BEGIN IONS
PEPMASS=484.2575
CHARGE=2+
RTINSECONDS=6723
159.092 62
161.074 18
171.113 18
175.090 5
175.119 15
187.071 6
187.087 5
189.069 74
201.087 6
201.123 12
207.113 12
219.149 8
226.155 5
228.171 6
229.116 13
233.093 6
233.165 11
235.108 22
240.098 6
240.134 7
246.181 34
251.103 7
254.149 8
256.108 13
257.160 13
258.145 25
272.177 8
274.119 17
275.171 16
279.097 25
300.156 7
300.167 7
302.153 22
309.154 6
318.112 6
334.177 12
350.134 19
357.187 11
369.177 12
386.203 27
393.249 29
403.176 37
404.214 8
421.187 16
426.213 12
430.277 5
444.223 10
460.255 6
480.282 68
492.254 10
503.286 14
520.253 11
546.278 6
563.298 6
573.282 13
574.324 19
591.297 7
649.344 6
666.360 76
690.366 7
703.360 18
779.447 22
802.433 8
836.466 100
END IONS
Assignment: MGLWSFVK (0.99)
Molecular formula: C47H70N10O10S | Measured neutral mass: 966.500 Da
Matched peaks:
m/z 246.181: y2
m/z 393.249: y3
m/z 480.282: y4
m/z 666.360: y5
m/z 779.447: y6
m/z 836.466: y7
m/z 189.069: b2
m/z 302.153: b3
m/z 228.171: y2-H2O
m/z 161.074: a2
m/z 171.113: int. GL
m/z 207.113: int. SF-CO
m/z 235.108: int. SF
m/z 256.108: int. WS-H2O
m/z 274.119: int. WS
m/z 334.177: int. SFV
m/z 403.176: int. WSF-H2O
m/z 421.187: int. WSF
m/z 444.223: int. GLWS
m/z 520.253: int. WSFV
m/z 159.092: imm W

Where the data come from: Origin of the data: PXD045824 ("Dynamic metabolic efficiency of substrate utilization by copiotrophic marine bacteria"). The study's record names Alteromonas macleodii and Ruegeria pomeroyi DSS-3. Recorded for this sample: strain: DSS-3; material: cells; medium: glucose + acetate. Peptides were generated by digestion with trypsin. What were the spectra measured on? Orbitrap Fusion.